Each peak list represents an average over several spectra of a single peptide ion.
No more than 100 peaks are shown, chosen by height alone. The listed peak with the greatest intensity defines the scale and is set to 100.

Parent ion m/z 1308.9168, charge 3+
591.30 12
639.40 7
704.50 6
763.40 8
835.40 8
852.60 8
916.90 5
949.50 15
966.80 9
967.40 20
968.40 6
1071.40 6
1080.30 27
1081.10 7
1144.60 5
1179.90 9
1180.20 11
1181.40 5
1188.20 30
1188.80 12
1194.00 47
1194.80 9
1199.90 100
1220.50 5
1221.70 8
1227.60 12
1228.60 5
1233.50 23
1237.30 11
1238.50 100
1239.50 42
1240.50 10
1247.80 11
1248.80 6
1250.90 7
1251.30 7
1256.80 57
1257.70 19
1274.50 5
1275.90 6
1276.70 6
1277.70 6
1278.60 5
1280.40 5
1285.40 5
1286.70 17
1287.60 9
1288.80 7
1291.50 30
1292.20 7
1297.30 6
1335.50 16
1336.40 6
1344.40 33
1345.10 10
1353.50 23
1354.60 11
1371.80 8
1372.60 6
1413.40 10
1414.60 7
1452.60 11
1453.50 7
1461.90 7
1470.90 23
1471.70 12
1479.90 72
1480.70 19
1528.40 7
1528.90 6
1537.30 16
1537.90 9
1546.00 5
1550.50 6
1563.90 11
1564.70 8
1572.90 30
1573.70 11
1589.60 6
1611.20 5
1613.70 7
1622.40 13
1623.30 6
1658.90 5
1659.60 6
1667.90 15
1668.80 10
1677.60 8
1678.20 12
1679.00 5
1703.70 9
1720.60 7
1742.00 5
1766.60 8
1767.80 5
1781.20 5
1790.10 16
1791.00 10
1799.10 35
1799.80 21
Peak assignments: y7 at 591.30, y13 at 1238.50, y14 +D at 1353.50, y15 +V at 1452.60, y16 +H at 1589.60, y17 +N at 1703.70, y18^2+ +E at 916.90, y19^2+ +V at 966.80, y23^2+ at 1144.60, y24^2+ +S at 1188.20, y27^2+ +DDH at 1371.80, y29^2+ +SE at 1479.90, y30^2+ +D at 1537.30, y31^2+ +A at 1572.90, y32^2+ +V at 1622.40, y35^2+ +PQQ at 1799.10, y35^3+ at 1199.90, y36^3+ +T at 1233.50, b10 at 967.40, b14 at 1413.40, b15 +H at 1550.50, b17 +SE at 1766.60, b24^2+ at 1237.30, b25^2+ +V at 1286.70, b26^2+ +D at 1344.40, b31^2+ at 1611.20, b32^2+ +L at 1667.90, y13-18 at 1220.50, y10 or b10-18 at 949.50, y11 or y22^2+ at 1080.30, y25^2+ or y37^3+ at 1256.80, b10 iso1 at 968.40, y13 iso1 at 1239.50, y14 iso1 at 1354.60, b14 iso1 at 1414.60, y15 iso1 at 1453.50
Top candidate: VGATPQQVADSEDDHSEGGLVENHVDGTMNMLGGSSAGR 99%
PTMs: none; Intensity explained: 57%; Backbone bonds with an ion: 20 of 38; From protein: Insulin-like growth factor-binding protein 2 (Igfbp2, P12843); Protein positions: 120-158; Species: Rattus norvegicus; Order not shown by the fragments: V1-A3, P5-Q7, S11-E12, G18-L20, G27-M31, G33-R39

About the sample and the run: The biological material was derived from Rattus norvegicus. Acquired with CID fragmentation. Fragment masses are of low resolution, good to about 0.5 m/z.